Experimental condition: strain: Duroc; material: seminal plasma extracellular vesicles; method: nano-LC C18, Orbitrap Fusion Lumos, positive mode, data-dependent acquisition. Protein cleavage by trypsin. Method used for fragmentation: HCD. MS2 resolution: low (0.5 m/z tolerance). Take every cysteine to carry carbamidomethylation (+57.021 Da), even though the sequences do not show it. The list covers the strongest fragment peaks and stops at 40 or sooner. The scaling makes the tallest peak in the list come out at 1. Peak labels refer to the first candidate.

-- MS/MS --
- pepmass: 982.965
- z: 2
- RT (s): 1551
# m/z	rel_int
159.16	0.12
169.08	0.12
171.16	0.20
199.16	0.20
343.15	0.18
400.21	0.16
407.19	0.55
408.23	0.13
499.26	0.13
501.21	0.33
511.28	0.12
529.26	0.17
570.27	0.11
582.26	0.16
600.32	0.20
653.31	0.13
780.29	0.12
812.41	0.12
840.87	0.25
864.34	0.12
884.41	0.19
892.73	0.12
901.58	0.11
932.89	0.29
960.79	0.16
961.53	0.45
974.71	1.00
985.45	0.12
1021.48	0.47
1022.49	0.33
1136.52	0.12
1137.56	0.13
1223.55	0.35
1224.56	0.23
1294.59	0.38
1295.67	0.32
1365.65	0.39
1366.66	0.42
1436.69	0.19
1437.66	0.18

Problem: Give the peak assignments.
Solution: y4 (407.19), y10 (1021.48), y11 +D (1136.52), y12 +S (1223.55), y13 +A (1294.59), y14 +A (1365.65), y15 +A (1436.69), y17^2 +GW (840.87), y19^2 +PS (932.89), b2 +TP (199.16), b4 +SG (343.15), b5 +W (529.26), b6 +A (600.32), b5-H2O (511.28), b6-H2O (582.26), b7-H2O (653.31), a2 (171.16), a5 (501.21), immonium W (159.16), y4 iso1 (408.23), y10 iso1 (1022.49), y12 iso1 (1224.56), y13 iso1 (1295.67), y14 iso1 (1366.66), y15 iso1 (1437.66)

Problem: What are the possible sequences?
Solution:
1. TPSGWAAASDSRKGGEPAGY (confident, 99%)

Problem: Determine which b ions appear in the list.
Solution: b2, b4, b5 and b6.

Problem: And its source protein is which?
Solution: Glutathione hydrolase 1 proenzyme (GGT1, P20735), residues 549 to 568 (other genes whose proteins hold it: 3).